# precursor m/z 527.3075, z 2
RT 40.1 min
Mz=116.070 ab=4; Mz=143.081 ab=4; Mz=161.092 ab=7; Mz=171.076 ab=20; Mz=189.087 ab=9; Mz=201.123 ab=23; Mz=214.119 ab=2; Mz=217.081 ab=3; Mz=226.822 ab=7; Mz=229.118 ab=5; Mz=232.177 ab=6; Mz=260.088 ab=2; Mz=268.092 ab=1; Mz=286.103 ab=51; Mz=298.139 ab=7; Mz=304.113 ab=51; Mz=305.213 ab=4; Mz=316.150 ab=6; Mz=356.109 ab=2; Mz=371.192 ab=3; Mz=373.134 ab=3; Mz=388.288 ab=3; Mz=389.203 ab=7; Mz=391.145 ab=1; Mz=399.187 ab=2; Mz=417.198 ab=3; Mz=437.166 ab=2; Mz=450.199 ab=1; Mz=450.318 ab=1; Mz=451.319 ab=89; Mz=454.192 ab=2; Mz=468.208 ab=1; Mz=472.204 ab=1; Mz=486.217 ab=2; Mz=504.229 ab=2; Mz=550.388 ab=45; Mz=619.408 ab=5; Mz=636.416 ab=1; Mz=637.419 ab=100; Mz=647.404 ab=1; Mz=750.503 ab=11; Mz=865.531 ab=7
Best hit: STDISVK(+304.21) (0.99)
PTMs: a TMTpro tag on K7
Molecular formula: C39[13C]7H81N9[15N]2O16
Calculated mass: 1052.6038 Da
Share of listed intensity explained: 90%
Backbone bonds with an ion: 5 of 6
Order not fixed by the main ion series: S1-T2
Matched peaks:
ion	m/z
y1 +K(+304.21)	451.319
y2 +V	550.388
y3 +S	637.419
y4 +I	750.503
y5 +D	865.531
b2 +ST	189.087
b3 +D	304.113
b4 +I	417.198
b5 +S	504.229
y3-H2O	619.408
b2-H2O	171.076
b3-H2O	286.103
b4-H2O	399.187
b5-H2O	486.217
a2	161.092
a4	389.203
int IS	201.123
int TD	217.081
int DI	229.118
int DIS-H2O	298.139
int DIS	316.150
whole tag	305.213

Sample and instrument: For digestion, trypsin was used. Note that the instrument was Orbitrap Fusion Lumos.